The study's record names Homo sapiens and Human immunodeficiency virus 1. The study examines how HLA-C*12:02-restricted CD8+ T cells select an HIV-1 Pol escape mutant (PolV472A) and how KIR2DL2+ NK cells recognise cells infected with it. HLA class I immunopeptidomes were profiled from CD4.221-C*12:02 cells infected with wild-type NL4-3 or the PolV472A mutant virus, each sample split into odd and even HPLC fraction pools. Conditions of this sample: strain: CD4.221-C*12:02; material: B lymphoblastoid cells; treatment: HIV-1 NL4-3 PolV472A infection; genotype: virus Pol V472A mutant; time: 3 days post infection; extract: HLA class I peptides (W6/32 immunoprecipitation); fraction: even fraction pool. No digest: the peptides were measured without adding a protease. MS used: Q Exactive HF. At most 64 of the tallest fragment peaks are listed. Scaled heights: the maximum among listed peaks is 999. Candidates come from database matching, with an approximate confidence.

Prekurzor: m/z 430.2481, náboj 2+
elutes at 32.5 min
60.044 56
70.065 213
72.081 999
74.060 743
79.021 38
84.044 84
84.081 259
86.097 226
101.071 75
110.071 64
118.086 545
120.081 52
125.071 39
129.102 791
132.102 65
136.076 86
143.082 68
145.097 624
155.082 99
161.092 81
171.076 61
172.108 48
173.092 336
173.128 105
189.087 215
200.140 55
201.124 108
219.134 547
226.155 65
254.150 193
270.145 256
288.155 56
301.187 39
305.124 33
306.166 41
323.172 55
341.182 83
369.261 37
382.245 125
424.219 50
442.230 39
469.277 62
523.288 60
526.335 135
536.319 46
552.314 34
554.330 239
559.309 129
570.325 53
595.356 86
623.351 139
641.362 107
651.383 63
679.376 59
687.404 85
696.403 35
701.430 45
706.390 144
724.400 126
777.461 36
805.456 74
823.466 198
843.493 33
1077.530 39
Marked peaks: 60.044 imm(S), 70.065 imm(P), 72.081 imm(V), 74.060 a1, 84.081 imm(K-NH3), 118.086 y1, 145.097 a2, 155.082 b2-H2O, 161.092 int. ST-CO, 171.076 int. ST-H2O, 173.092 b2, 189.087 int. ST, 200.140 int. AK, 201.124 y2-H2O, 219.134 y2, 226.155 int. KP, 254.150 int. PGV, 288.155 y3-H2O, 301.187 b3, 306.166 y3, 341.182 int. PGVS, 382.245 int. KPGV, 442.230 int. PGVST, 526.335 a6, 536.319 b6-H2O, 554.330 b6, 559.309 y6, 623.351 b7-H2O, 641.362 b7, 687.404 y7, 724.400 b8-H2O
Top candidate: TAKPGVSTV
Confidence: 99%
Formula: C37H66N10O13; Calculated monoisotopic mass: 858.4811 Da; Mass error: +0.7 ppm; Bond coverage: 5 of 8